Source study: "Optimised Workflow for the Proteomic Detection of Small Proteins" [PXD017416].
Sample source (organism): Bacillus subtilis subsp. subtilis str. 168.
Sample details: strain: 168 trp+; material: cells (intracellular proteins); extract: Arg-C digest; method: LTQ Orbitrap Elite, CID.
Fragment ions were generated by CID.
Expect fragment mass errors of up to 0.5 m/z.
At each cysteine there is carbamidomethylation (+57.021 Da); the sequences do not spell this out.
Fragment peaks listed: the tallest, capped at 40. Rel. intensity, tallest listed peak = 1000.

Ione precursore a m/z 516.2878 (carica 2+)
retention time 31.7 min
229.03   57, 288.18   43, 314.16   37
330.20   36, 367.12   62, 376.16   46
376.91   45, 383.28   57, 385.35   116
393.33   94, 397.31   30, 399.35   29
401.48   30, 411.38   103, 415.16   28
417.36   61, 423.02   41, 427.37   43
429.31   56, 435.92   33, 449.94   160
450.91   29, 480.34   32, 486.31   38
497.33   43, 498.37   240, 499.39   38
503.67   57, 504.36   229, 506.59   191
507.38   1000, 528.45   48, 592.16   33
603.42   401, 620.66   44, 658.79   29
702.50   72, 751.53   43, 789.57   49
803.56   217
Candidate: IDTVVSELR (99%)
Modifications: none
Calculated monoisotopic mass: 1030.5659 Da
Precursor mass error: -4.7 ppm
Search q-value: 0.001
From protein: 3-phosphoshikimate 1-carboxyvinyltransferase (aroA, P20691)
Protein positions: 344-352
Organism: Bacillus subtilis
Stretches of unproven order: I1-D2, L8-R9
What each peak is: {"y2": 288.18, "y3": 417.36, "y4": 504.36, "y5": 603.42, "y6": 702.50, "y7": 803.56, "b3": 330.20, "b4": 429.31, "b5": 528.45, "y3-H2O": 399.35, "y4-H2O": 486.31, "y7-H2O^2": 393.33, "b4-H2O": 411.38, "prec-H2O^2": 507.38}